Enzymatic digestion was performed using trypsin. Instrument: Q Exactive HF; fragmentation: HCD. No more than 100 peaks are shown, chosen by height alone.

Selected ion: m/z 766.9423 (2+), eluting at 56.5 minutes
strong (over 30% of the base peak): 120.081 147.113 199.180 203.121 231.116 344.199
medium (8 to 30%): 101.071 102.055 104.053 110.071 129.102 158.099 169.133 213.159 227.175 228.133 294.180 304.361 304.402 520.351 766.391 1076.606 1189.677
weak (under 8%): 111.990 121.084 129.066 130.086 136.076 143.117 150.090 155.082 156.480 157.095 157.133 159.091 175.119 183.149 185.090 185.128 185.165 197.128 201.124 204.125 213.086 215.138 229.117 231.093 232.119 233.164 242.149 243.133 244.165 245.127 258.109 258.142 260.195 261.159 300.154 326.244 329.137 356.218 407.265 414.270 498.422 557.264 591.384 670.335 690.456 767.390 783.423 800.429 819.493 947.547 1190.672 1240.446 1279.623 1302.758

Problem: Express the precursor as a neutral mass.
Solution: M = (m/z − 1.00728) × 2 = 1531.870 Da.

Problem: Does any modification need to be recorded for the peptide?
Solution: No, none to report.

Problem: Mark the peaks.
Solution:
m/z 147.113: y_1
m/z 294.180: y_2
m/z 407.265: y_3
m/z 520.351: y_4
m/z 591.384: y_5
m/z 690.456: y_6
m/z 819.493: y_7
m/z 947.547: y_8
m/z 1076.606: y_9
m/z 1189.677: y_10
m/z 1302.758: y_11
m/z 231.116: b_2
m/z 344.199: b_3
m/z 129.102: y_1-H2O
m/z 130.086: y_1-NH3
m/z 203.121: a_2
m/z 157.133: internal AL-CO
m/z 185.128: internal AL
m/z 185.165: internal VL-CO
m/z 199.180: internal LL-CO
m/z 201.124: internal EV-CO
m/z 213.159: internal VL
m/z 215.138: internal LE-CO
m/z 227.175: internal LL
m/z 229.117: internal EV
m/z 233.164: internal LF-CO
m/z 243.133: internal LE
m/z 258.109: internal EQ
m/z 261.159: internal LF
m/z 300.154: internal EVA
m/z 326.244: internal VLL
m/z 356.218: internal LLE
m/z 101.071: Imm-Q
m/z 102.055: Imm-E
m/z 104.053: Imm-M
m/z 120.081: Imm-F
m/z 121.084: Imm-F 13C
m/z 204.125: a_2 13C
m/z 232.119: b_2 13C
m/z 1190.672: y_10 13C

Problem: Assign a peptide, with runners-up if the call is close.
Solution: {"MVLLEQEVALLFK": 0.99}

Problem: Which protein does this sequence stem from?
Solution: EF-hand domain-containing protein (PCOR1329_LOCUS50413, A0ABN9UPJ0, Prorocentrum cordatum), residues 527 to 539.

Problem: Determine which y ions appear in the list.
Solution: y1, y2, y3, y4, y5, y6, y7, y8, y9, y10 and y11.